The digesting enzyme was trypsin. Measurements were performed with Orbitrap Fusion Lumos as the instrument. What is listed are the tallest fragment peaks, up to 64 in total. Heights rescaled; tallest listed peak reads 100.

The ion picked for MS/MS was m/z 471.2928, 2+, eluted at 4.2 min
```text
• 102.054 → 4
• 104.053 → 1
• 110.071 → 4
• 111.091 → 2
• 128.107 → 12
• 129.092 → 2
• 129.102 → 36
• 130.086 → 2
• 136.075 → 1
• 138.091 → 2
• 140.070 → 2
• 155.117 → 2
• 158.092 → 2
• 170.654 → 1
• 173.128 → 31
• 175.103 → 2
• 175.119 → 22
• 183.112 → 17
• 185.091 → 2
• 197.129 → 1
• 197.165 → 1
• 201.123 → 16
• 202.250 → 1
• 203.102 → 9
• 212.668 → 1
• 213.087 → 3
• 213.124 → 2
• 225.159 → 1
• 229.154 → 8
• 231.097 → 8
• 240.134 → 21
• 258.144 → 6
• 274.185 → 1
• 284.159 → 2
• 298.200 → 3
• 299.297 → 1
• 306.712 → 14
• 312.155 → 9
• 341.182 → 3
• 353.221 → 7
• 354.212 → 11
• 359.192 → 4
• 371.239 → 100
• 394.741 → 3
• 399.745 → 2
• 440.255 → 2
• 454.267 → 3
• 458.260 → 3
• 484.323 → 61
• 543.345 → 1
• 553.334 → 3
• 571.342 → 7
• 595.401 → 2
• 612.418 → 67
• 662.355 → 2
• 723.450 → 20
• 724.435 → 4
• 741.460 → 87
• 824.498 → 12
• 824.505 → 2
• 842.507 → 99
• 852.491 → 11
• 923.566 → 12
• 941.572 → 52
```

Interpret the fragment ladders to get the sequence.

Since the precursor at m/z 471.2928 has charge 2+, its neutral mass is 940.571 Da.

y series, read from the C-terminus, starting from water plus a proton (19.018):
y1 175.119: +156.101 = R
y2 274.185: +99.066 = V
y3 371.239: +97.054 = P
y4 484.323: +113.084 = L/I
y5 612.418: +128.095 = K
y6 741.460: +129.042 = E
y7 842.507: +101.047 = T
Subtract the last y ion from the whole peptide (MH+): 99.07 = V

b ions: N-terminus first, starting mass one proton (1.007):
b2 201.123: +200.116 = a gap (could be L/I + S, or T + V, in either order)
b4 458.260: +257.137 = a gap (could be E + K, or R + T, in either order)
b5 571.342: +113.082 = L/I
What is left from the last b ion to MH+ less water: 352.23 = a stretch that the mass alone does not identify

matched_peptide = VTEKIPVR; calculated_mass = 940.571 Da. Note that the steps do not separate L from I.

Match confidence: 99%
Ions assigned: 371.24 is y3, 842.51 is y7, 741.46 is y6, 612.42 is y5, 484.32 is y4, 941.57 is prec, 173.13 is a2, 175.12 is y1, 240.13 is internal-EK-H2O, 723.45 is y6-H2O, 183.11 is b2-H2O, 201.12 is b2, 306.71 is y5²⁺, 824.50 is y7-H2O, 354.21 is y3-NH3, 312.16 is b3-H2O, 203.10 is internal-TE-CO, 231.10 is internal-TE, 571.34 is b5, 258.14 is internal-EK, 724.44 is y6-NH3, 359.19 is internal-TEK, 102.05 is immonium E, 553.33 is b5-H2O, 213.09 is internal-TE-H2O, 298.20 is y5-NH3²⁺, 458.26 is b4, 341.18 is internal-TEK-H2O, 158.09 is y1-NH3, 197.13 is internal-PV, 543.35 is a5, 274.19 is y2